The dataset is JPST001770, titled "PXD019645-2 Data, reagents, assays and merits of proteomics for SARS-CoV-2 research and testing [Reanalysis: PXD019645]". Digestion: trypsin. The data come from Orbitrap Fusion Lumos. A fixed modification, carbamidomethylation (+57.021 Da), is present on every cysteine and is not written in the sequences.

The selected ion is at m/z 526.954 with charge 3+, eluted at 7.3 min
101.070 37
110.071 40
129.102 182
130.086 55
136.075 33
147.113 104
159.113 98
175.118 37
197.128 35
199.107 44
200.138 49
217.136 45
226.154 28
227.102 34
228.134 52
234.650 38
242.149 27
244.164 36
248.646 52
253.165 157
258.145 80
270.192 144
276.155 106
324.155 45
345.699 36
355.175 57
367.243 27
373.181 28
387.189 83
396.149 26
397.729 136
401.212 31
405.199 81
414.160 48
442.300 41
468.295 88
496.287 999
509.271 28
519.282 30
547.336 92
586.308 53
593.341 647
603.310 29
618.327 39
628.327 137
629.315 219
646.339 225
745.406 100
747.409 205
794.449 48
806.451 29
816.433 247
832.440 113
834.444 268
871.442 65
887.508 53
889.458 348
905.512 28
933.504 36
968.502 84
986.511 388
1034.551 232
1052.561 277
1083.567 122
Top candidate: LRPEPPGSVQLEEK [0.99]
PTMs: none | Formula: C69H115N19O23 | Monoisotopic mass: 1577.8413 Da | Intensity explained: 77% | Order taken from the database: L1-R2, Q10-L11
Assignments: 101.070 imm(Q), 129.102 y1-H2O, 130.086 y1-NH3, 147.113 y1, 175.118 b3-H2O++, 199.107 int PE-CO, 200.138 int VQ-CO, 227.102 int PE, 228.134 int VQ, 242.149 int QL, 248.646 b4++, 253.165 b2-NH3, 258.145 y2-H2O, 270.192 b2, 276.155 y2, 324.155 int PEP, 345.699 b6++, 367.243 b3, 387.189 y3-H2O, 405.199 y3, 496.287 b4, 593.341 b5, 628.327 y5-H2O, 629.315 y5-NH3, 646.339 y5, 745.406 y6, 747.409 b7, 806.451 a8, 816.433 b8-H2O, 832.440 y7, 834.444 b8, 871.442 y8-H2O, 889.458 y8, 905.512 a9, 933.504 b9, 968.502 y9-H2O, 986.511 y9, 1083.567 y10